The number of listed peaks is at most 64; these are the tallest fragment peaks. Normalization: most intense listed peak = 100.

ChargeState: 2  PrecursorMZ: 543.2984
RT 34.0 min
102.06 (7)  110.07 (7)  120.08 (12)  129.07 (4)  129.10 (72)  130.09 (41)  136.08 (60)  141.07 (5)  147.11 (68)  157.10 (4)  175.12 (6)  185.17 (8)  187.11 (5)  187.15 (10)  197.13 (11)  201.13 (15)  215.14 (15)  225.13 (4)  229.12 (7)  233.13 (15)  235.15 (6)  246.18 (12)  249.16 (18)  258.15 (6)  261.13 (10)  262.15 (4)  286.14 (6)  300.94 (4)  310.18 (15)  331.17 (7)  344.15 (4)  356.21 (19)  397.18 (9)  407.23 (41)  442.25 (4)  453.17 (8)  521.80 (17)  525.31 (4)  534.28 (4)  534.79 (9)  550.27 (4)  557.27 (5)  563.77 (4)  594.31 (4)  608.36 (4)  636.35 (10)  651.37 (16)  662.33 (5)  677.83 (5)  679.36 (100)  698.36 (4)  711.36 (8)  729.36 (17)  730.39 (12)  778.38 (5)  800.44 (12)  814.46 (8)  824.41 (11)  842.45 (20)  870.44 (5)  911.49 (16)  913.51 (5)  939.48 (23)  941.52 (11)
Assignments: 102.06: E immonium, 129.10: y1-H2O+, 130.09: y1-NH3+, 136.08: Y immonium, 147.11: y1+, 233.13: int(PY-CO), 261.13: int(PY), 310.18: y2+, 356.21: b3+, 407.23: y3+, 534.79: precursor-NH3++, 651.37: a6+, 662.33: b6-NH3+, 679.36: b6+, 730.39: y6+, 911.49: a8+, 939.48: b8+
Peptide: (+43.01)-GVRPPEPYK
Estimated confidence: 0.55
Precursor neutral mass: 1084.582 Da

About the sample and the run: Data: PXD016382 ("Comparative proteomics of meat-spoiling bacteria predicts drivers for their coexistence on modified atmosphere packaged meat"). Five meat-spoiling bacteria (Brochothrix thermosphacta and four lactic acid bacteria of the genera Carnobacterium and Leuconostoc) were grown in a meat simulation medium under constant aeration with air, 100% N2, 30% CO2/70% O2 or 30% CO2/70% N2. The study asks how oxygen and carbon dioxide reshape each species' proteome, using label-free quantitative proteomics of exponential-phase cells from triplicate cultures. The proteins had been digested by trypsin. The mass spectrometer used was Q Exactive HF-X, with HCD as the fragmentation method.